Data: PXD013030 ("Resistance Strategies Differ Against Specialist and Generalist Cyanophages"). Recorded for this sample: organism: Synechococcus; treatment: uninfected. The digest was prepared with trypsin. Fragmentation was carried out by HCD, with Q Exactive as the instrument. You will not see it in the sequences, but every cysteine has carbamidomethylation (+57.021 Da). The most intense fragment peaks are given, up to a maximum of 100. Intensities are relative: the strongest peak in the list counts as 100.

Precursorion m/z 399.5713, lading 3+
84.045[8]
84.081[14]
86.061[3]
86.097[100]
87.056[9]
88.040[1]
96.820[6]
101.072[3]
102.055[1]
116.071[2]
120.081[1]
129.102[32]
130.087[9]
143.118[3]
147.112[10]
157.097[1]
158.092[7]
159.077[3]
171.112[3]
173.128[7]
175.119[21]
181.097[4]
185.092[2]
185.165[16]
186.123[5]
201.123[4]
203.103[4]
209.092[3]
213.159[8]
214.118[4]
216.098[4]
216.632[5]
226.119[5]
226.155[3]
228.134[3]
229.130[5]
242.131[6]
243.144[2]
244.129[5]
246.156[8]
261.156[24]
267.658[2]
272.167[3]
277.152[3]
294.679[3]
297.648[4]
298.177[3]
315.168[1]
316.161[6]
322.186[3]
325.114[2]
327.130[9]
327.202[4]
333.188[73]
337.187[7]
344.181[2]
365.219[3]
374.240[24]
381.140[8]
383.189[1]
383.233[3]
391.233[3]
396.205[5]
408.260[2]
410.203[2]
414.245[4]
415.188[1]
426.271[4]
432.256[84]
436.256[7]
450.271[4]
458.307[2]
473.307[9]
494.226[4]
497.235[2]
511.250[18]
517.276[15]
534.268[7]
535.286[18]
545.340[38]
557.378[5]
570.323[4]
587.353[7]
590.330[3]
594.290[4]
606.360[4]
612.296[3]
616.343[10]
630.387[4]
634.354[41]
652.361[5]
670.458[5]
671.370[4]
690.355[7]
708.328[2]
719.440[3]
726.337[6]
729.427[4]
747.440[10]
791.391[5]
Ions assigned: 175.119 is y_1 +R | 246.156 is y_2 +A | 333.188 is y_3 +S | 432.256 is y_4 +V | 216.632 is y_4++ | 545.340 is y_5 +L | 277.152 is b_5++ | 652.361 is b_6 +V | 383.233 is b_7++ +L | 158.092 is y_1-NH3 | 229.130 is y_2-NH3 | 316.161 is y_3-NH3 | 414.245 is y_4-H2O | 209.092 is b_2-H2O | 337.187 is b_3-H2O | 535.286 is b_5-H2O | 634.354 is b_6-H2O | 747.440 is b_7-H2O | 102.055 is a_1 | 327.202 is a_3 | 159.077 is int(SA) | 173.128 is int(TV-CO) | 185.165 is int(VL-CO) | 201.123 is int(TV) | 213.159 is int(VL) | 226.155 is int(PK) | 298.177 is int(PTV) | 426.271 is int(KPTV) | 84.045 is Imm-E-H2O | 84.081 is Imm-K-NH3 | 86.097 is Imm-L/I
Candidates:
- EPKPTVLVSAR | 99%
Modifications: none
Elemental formula: C53H93N15O16
Theoretical neutral mass: 1195.6925 Da
Error: -0.3 ppm
Bonds covered: 6 of 10
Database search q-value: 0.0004
Order taken from the database: E1-T5